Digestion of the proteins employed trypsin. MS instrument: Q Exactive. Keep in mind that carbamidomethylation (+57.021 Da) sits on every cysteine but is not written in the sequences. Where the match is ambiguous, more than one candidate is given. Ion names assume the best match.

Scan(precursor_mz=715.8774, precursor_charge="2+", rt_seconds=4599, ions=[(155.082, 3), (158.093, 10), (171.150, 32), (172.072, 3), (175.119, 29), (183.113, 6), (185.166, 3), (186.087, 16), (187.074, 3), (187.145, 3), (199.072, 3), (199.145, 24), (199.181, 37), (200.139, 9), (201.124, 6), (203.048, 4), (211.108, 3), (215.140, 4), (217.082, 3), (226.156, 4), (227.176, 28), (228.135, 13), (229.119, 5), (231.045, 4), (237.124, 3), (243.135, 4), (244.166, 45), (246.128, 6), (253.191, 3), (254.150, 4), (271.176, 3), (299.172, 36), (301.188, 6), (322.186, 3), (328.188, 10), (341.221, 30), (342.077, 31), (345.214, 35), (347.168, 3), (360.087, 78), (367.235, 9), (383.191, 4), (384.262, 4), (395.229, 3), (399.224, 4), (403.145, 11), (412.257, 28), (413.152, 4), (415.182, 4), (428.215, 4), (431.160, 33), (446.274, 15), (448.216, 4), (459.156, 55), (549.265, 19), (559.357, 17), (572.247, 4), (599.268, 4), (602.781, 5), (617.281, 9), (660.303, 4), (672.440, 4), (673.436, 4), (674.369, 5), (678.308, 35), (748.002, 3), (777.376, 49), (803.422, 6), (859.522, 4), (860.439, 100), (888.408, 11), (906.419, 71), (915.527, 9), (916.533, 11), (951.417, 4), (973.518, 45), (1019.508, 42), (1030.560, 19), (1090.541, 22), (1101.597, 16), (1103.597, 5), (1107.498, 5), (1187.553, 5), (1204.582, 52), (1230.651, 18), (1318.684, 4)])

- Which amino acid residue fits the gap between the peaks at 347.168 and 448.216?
  The peaks are 101.048 apart, matching threonine (T) with residue mass 101.048.

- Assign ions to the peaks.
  {"y1": 175.12, "y3": 347.17, "y4": 448.22, "y5": 549.27, "y6": 678.31, "y7": 777.38, "y8": 906.42, "y9": 1019.51, "y10": 1090.54, "y11": 1204.58, "b2": 227.18, "b3": 341.22, "b4": 412.26, "y1-NH3": 158.09, "y6-H2O": 660.30, "y8-H2O": 888.41, "y11-NH3": 1187.55, "b4-NH3": 395.23, "a2": 199.18, "a4": 384.26, "internal LNA": 299.17, "internal NALE": 428.22}

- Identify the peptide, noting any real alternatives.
  ILNALEVETTGDR
ID confidence: secure
Next best: none in contention

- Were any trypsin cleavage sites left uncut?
  No missed cleavages.

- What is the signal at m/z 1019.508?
  m/z 1019.508 is y9: the last 9 residues (LEVETTGDR), charge 1+.